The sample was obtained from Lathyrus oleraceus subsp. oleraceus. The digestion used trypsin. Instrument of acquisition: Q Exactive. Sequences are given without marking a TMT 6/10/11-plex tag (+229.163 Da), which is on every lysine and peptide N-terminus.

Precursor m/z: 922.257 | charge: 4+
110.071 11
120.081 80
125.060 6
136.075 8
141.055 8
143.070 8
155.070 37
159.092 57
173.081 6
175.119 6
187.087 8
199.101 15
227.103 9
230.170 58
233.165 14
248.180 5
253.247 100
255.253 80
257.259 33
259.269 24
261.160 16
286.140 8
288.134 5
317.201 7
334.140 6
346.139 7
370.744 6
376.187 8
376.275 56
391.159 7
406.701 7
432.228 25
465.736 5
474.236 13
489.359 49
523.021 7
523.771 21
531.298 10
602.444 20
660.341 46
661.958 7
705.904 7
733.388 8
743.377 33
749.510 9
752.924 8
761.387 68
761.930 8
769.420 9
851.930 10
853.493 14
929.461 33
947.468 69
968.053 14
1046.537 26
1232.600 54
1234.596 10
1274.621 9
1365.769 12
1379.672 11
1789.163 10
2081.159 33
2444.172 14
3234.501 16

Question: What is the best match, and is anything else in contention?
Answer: SDVETWVADFLLFLDLARPEFNEFLLK
Assignment confidence: 99%

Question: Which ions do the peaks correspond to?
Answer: 120.081: immonium F; 947.468: b6; 761.387: b5; 230.170: tag ion; 159.092: immonium W; 376.275: y1; 1232.600: b9; 489.359: y2; 660.341: b4; 929.461: b6-H2O; 2081.159: y15; 743.377: b5-H2O; 1046.537: b7; 432.228: b2; 602.444: y3; 261.160: int FL; 853.493: y12²⁺; 233.165: int FL-CO; 1365.769: y9; 1379.672: b10; 531.298: b3; 749.510: y4; 227.103: int PE; 752.924: y10-NH3²⁺; 733.388: a5; 286.140: int VAD; 376.187: int DFL; 317.201: b1; 391.159: int EFN; 334.140: int ADF; 288.134: int TW

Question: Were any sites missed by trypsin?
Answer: The peptide contains none.

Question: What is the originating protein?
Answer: phenylalanine ammonia-lyase (KIW84_062289, A0A9D4W4V8, Pisum sativum), residues 388 to 414.

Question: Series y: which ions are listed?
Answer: y1, y2, y3, y4, y9, y12 and y15.

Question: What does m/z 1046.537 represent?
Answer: The ion b7 accounts for m/z 1046.537: the first 7 residues (SDVETWV), charge 1+.